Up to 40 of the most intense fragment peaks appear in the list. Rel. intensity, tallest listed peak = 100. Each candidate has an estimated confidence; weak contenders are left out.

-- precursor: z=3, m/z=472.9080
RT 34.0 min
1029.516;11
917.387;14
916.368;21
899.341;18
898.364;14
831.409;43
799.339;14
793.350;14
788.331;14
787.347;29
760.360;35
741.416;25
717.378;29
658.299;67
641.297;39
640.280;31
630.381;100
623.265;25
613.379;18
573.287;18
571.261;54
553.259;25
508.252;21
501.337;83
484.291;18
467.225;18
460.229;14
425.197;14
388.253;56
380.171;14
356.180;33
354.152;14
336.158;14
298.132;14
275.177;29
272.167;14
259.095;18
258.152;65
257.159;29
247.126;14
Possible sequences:
1. FAHTNSEELLQK 99%
Monoisotopic mass: 1415.7045 Da
Mass error: -1.6 ppm
Explained intensity: 52%
Bonds covered: 6 of 11
Measured neutral mass: 1415.702 Da
Fragment assignments:
275.177  y2
388.253  y3
501.337  y4
630.381  y5
571.261  b5
658.299  b6
787.347  b7
916.368  b8
257.159  y2-H2O
741.416  y6-H2O
553.259  b5-H2O
640.280  b6-H2O
898.364  b8-H2O
899.341  b8-NH3
467.225  p-NH3 3+

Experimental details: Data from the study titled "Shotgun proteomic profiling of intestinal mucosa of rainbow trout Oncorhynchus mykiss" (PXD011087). Sample species: Oncorhynchus mykiss. Recorded for this sample: material: posterior intestinal mucosa; treatment: Yersinia ruckeri biotype 1 (CSF007-82) bath exposure; time: 3 days post exposure; extract: FASP tryptic digest. Digest: trypsin. The mass spectrometer was TripleTOF 5600.